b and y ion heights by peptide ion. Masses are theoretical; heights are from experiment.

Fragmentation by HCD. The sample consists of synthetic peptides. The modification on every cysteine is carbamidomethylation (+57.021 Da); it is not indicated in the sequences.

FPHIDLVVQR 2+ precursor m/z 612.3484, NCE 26
175.12 11 y1
245.13 23 b2
303.18 5 y2
382.19 34 b3
402.25 10 y3
490.29 999 y8^2
495.27 17 b4
501.31 15 y4
538.81 134 y9^2
610.30 7 b5
614.40 28 y5
723.38 4 b6
729.43 124 y6
822.45 4 b7
842.51 82 y7
921.52 3 b8
979.57 75 y8

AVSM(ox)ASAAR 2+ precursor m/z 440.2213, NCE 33
171.11 344 b2
175.12 546 y1
246.16 47 y2
258.14 90 b3
311.65 76 y6^2
317.19 102 y3
355.17 179 y7^2
404.23 371 y4
405.18 25 b4
475.26 999 y5
622.30 155 y6
709.33 685 y7

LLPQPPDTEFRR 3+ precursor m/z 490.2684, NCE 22
175.12 6 y1
227.18 116 b2
239.65 9 y3^2
354.69 43 y5^2
412.21 3 y6^2
460.73 7 y7^2
478.29 3 y3
509.26 431 y8^2
573.29 25 y9^2
621.81 999 y10^2
678.36 9 y11^2
708.38 9 y5
1017.51 5 y8

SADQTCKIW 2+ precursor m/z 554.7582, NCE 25
159.08 219 b2
205.10 745 y1
274.10 112 b3
318.18 74 y2
396.17 45 b7^2
402.16 67 b4
446.28 42 y3
475.72 97 y7^2
503.21 44 b5
606.31 128 y4
663.24 63 b6
707.35 267 y5
791.34 245 b7
835.41 129 y6
904.42 999 b8
950.44 243 y7

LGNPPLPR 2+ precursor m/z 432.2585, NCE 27
171.11 133 b2
175.12 33 y1
241.66 89 y4^2
272.17 90 y2
285.16 208 b3
290.18 999 y5^2
382.21 23 b4
385.26 32 y3
482.31 576 y4
579.36 974 y5
693.40 72 y6
750.43 272 y7

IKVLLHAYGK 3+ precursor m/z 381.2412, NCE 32
147.11 307 y1
204.13 791 y2
242.19 132 b2
288.15 547 y5^2
341.25 154 b3
344.69 296 y6^2
352.74 38 b6^2
367.20 721 y3
401.23 329 y7^2
438.23 999 y4
450.77 272 y8^2
454.34 107 b4
498.31 69 b9^2
514.82 229 y9^2
567.42 22 b5
575.29 985 y5
688.38 825 y6
801.46 731 y7
900.53 242 y8

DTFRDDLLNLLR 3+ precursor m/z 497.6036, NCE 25
175.12 48 y1
201.15 11 y3^2
217.08 57 b2
258.17 37 y4^2
260.63 3 b4^2
288.20 135 y2
314.71 53 y5^2
318.14 4 b5^2
371.25 5 y6^2
375.66 35 b6^2
401.29 196 y3
432.20 72 b7^2
488.74 42 b8^2
515.33 999 y4
520.25 3 b4
545.76 11 b9^2
564.33 24 y9^2
602.30 13 b10^2
628.41 221 y5
635.28 17 b5
637.86 318 y10^2
688.39 16 y11^2
741.50 14 y6
750.31 334 b6
863.39 789 b7
976.47 106 b8
1090.52 48 b9

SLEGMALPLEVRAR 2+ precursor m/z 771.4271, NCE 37
175.12 344 y1
201.12 538 b2
246.16 98 y2
330.17 53 b3
387.19 216 b4
420.76 441 y7^2
477.30 166 y8^2
501.33 236 y4
512.82 95 y9^2
518.23 91 b5
589.27 39 b6
606.85 462 y11^2
630.37 42 y5
671.37 202 y12^2
727.91 47 y13^2
743.45 31 y6
840.51 999 y7
953.59 188 y8
1024.63 244 y9
1212.69 168 y11
1341.73 43 y12

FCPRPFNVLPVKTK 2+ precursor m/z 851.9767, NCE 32
147.11 180 y1
248.16 202 y2
308.11 116 b2
376.26 178 y3
509.75 169 b8^2
561.26 126 b4
566.29 131 b9^2
572.38 320 y5
778.92 369 b13^2
1018.49 217 b8
1131.58 999 b9
1327.70 250 b11
1455.79 269 b12

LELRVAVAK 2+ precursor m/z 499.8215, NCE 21
147.11 319 y1
218.15 342 y2
243.13 50 b2
317.22 25 y3
378.76 999 y7^2
391.25 34 b7^2
426.77 27 b8^2
487.32 27 y5
643.42 27 y6
682.42 96 b6
756.51 94 y7
781.49 366 b7
852.53 593 b8

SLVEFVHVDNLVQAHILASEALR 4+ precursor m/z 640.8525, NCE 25
175.12 30 y1
201.12 385 b2
300.19 23 b3
505.29 30 y9^2
575.31 25 y5
604.84 18 y11^2
629.35 143 y17^3
646.35 65 y6
654.38 24 y12^2
662.37 80 y18^3
662.70 57 b18^3
711.39 234 y19^3
754.41 347 y20^3
759.44 117 y7
787.43 999 y21^3
825.45 128 y15^2
872.52 74 y8
874.99 113 y16^2
943.52 130 y17^2
1208.67 23 y11

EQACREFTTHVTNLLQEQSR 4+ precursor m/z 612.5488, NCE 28
175.12 47 y1
258.11 35 b2
262.15 67 y2
324.16 64 y5^2
380.70 21 y6^2
390.21 122 y3
519.25 409 y4
525.57 42 b13^3
630.77 32 b10^2
647.31 999 y5
680.31 72 b11^2
729.35 18 b18^3
730.70 52 y18^3
730.83 41 b12^2
760.39 104 y6
773.38 27 y19^3
787.85 451 b13^2
844.40 600 b14^2
900.94 85 b15^2
901.96 39 y15^2
964.97 22 b16^2

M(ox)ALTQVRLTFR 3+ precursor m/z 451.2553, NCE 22
175.12 12 y1
219.08 148 b2
322.19 4 y2
332.16 101 b3
346.71 30 y5^2
396.25 86 y6^2
408.72 4 b7^2
423.24 16 y3
433.21 5 b4
460.28 116 y7^2
510.80 749 y8^2
536.32 20 y4
567.34 999 y9^2
602.86 412 y10^2

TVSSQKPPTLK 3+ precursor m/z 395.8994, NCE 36
147.11 234 y1
201.12 132 b2
260.20 115 y2
278.18 31 y5^2
288.16 6 b3
342.23 5 y6^2
361.24 67 y3
449.77 18 y8^2
458.30 252 y4
555.35 999 y5
683.45 140 y6
811.50 20 y7
898.54 16 y8
985.57 4 y9